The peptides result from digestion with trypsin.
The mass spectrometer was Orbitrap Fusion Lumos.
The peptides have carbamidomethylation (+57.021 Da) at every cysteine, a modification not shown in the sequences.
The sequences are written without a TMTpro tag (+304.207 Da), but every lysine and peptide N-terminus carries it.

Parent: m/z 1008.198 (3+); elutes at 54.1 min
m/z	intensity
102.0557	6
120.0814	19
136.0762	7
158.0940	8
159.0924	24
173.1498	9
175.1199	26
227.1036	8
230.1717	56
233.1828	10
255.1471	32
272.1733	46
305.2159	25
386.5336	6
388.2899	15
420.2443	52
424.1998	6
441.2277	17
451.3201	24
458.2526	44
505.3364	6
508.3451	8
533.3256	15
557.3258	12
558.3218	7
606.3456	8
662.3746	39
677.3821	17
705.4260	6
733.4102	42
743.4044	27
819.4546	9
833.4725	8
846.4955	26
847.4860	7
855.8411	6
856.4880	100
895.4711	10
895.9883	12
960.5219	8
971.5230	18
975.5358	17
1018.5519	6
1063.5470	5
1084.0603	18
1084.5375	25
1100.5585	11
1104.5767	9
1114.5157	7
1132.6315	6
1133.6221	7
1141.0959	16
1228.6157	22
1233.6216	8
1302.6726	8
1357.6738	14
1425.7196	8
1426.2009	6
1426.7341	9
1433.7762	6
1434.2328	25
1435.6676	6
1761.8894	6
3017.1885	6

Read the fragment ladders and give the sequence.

A neutral mass of 3021.572 Da follows from the precursor at m/z 1008.198 with charge 3+.

Here is the y series, read from the C-terminus and starting from water plus a proton (19.018):
y1 175.1199: +156.1021 = R
y2 272.1733: +97.0534 = P
y3 458.2526: +186.0793 = W
y4 557.3258: +99.0732 = V
y5 743.4044: +186.0786 = W
y6 856.4880: +113.0836 = L/I
y7 971.5230: +115.0350 = D
y8 1100.5585: +129.0355 = E
y9 1228.6157: +128.0572 = Q
y10 1357.6738: +129.0581 = E
Delta (MH+ - last y): 1664.91 = unidentified residues

With a proton (1.007) as the starting point, the b ladder from the N-terminus reads:
b1 420.2443: +419.2370 = D with the terminal +304.21
b2 533.3256: +113.0813 = L/I
b3 662.3746: +129.0490 = E
b4 733.4102: +71.0356 = A
b5 846.4955: +113.0853 = L/I
b6 975.5358: +129.0403 = E
b7 1104.5767: +129.0409 = E
b8 1233.6216: +129.0449 = E

Between the cleavages of b 1233.6216 and y 1357.6738, by the precursor mass: 432.29 = K(+304.21)

The match is the peptide DLEALEEEKEQEDLWVWPR. Its calculated mass is 3021.558 Da. Caveat: nothing in these steps tells L from I.

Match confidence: 0.99
Assignments: 175.1199 y1+ +R; 272.1733 y2+ +P; 458.2526 y3+ +W; 557.3258 y4+ +V; 743.4044 y5+ +W; 856.4880 y6+ +L; 971.5230 y7+ +D; 1100.5585 y8+ +E; 1228.6157 y9+ +Q; 1357.6738 y10+ +E; 420.2443 b1+ +D; 533.3256 b2+ +L; 662.3746 b3+ +E; 733.4102 b4+ +A; 846.4955 b5+ +L; 975.5358 b6+ +E; 1104.5767 b7+ +E; 1233.6216 b8+ +E; 833.4725 b9++ +K; 1084.0603 b13++; 158.0940 y1-NH3+; 255.1471 y2-NH3+; 441.2277 y3-NH3+; 505.3364 a2+; 819.4546 EKEQ internal; 102.0557 imm. E; 159.0924 imm. W; 305.2159 cleaved tag